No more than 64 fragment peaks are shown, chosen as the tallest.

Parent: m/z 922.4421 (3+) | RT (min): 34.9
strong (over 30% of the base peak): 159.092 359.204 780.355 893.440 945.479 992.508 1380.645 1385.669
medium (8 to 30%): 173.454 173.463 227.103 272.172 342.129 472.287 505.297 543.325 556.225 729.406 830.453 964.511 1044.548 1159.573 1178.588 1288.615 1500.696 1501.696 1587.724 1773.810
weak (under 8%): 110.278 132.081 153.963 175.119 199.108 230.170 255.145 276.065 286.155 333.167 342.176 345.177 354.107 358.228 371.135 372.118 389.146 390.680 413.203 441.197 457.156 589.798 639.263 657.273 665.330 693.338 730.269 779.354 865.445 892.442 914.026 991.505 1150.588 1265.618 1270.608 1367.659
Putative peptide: (+229.16)-GAFC(+57.02)DLVWSDPEDVDTWAISPR
Assignment confidence: near certain, 99%
Chemical formula: C121[13C]4H182N29[15N]O39S
Bonds covered: 20 of 21
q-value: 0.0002
From protein: Serine/threonine-protein phosphatase 6 catalytic subunit (PPP6C, O00743)
Fragment matches:
159.092 W immonium
175.119 y1
199.108 internal PE-CO
227.103 internal PE
230.170 cleaved tag
255.145 y2-NH3
272.172 y2
276.065 internal C(+57.02)D
286.155 internal VW
342.129 internal DPE
342.176 y3-NH3
358.228 b2
359.204 y3
371.135 internal WSD-H2O
389.146 internal WSD
441.197 internal PEDV
457.156 internal DPED
472.287 y4
505.297 b3
543.325 y5
556.225 internal PEDVD
657.273 internal PEDVDT
665.330 b4
693.338 y12++
729.406 y6
780.355 b5
830.453 y7
865.445 a6
893.440 b6
945.479 y8
964.511 a7
992.508 b7
1044.548 y9
1150.588 a8
1159.573 y10
1178.588 b8
1265.618 b9
1270.608 y11-H2O
1288.615 y11
1367.659 y12-H2O
1380.645 b10
1385.669 y12
1500.696 y13
1501.696 y13 isotope
1587.724 y14
1773.810 y15

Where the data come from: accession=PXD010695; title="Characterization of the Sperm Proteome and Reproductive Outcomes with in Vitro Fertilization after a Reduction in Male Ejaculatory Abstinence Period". Species: Homo sapiens. Sample conditions: material: sperm from semen; clinical group: normal. Peptides were produced with trypsin as the protease. Fragment spectra were generated by HCD and measured on Orbitrap Fusion.